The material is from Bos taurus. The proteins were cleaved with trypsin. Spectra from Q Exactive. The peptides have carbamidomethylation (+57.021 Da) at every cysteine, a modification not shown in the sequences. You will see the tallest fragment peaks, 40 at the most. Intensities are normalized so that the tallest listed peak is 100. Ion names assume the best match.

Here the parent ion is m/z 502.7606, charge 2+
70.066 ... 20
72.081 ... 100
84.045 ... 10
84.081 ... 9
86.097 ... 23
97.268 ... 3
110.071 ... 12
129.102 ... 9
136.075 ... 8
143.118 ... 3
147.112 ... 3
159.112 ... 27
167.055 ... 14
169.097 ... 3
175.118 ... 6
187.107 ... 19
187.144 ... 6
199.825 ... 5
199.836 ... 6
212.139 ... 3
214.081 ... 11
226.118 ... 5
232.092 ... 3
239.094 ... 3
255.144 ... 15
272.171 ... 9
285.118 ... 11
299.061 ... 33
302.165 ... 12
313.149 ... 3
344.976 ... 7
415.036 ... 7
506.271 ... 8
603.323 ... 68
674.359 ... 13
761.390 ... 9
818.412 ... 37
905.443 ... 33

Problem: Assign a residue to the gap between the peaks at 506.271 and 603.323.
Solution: gap=97.052; residue=proline (P); residue mass=97.053

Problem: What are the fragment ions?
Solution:
y_1+ +R 175.118
y_2+ +P 272.171
y_4+ +SF 506.271
y_5+ +P 603.323
y_5++ 302.165
y_6+ +A 674.359
y_7+ +S 761.390
y_8+ +G 818.412
y_9+ +S 905.443
b_2+ +VS 187.107
y_2-NH3+ 255.144
b_2-H2O+ 169.097
b_3-H2O+ 226.118
b_4-H2O+ 313.149
a_2+ 159.112
int(SGS-H2O) 214.081
int(SGS) 232.092
immonium P 70.066
immonium V 72.081

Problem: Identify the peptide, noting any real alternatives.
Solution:
1. VSGSAPSFPR: 99%

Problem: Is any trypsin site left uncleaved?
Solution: None were missed.

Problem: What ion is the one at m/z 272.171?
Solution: That's y_2+ at m/z 272.171, in other words the last 2 residues (PR), charge 1+.

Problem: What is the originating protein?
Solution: Vitronectin (VTN, Q3ZBS7), residues 352 to 361.

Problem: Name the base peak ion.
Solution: For m/z 72.081, the assignment is immonium V: the immonium ion of valine.